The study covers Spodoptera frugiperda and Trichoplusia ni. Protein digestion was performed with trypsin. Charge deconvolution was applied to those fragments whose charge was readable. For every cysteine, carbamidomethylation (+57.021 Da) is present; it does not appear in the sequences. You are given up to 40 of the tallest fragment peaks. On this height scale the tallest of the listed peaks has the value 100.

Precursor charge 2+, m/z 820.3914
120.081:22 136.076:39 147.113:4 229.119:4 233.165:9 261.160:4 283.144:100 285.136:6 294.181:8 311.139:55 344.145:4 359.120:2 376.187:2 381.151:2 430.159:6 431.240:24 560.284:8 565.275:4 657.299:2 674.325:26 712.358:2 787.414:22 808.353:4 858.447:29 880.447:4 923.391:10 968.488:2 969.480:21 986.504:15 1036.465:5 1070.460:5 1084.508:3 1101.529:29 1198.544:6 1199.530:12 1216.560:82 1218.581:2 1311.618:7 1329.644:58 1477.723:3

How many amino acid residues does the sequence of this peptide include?
The peptide is 13 residues long.

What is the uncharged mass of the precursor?
1638.768 Da, the result of (m/z minus 1.00728) times 2.

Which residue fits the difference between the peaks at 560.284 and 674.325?
The difference is 114.041, which corresponds to asparagine (N), residue mass 114.043.

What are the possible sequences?
#1 YFIDDQALNEHFK (confident, 99%)

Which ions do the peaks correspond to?
120.081 is Imm-F | 136.076 is Imm-Y | 147.113 is y1 | 229.119 is int. ID | 233.165 is int. FI-CO | 261.160 is int. FI | 283.144 is a2 | 285.136 is int. HF | 294.181 is y2 | 311.139 is b2 | 344.145 is int. IDD | 359.120 is int. DDQ | 376.187 is int. FID | 381.151 is int. NEH | 430.159 is int. DDQA | 431.240 is y3 | 560.284 is y4 | 657.299 is y5-NH3 | 674.325 is y5 | 787.414 is y6 | 858.447 is y7 | 968.488 is y8-H2O | 969.480 is y8-NH3 | 986.504 is y8 | 1084.508 is y9-NH3 | 1101.529 is y9 | 1198.544 is y10-H2O | 1199.530 is y10-NH3 | 1216.560 is y10 | 1329.644 is y11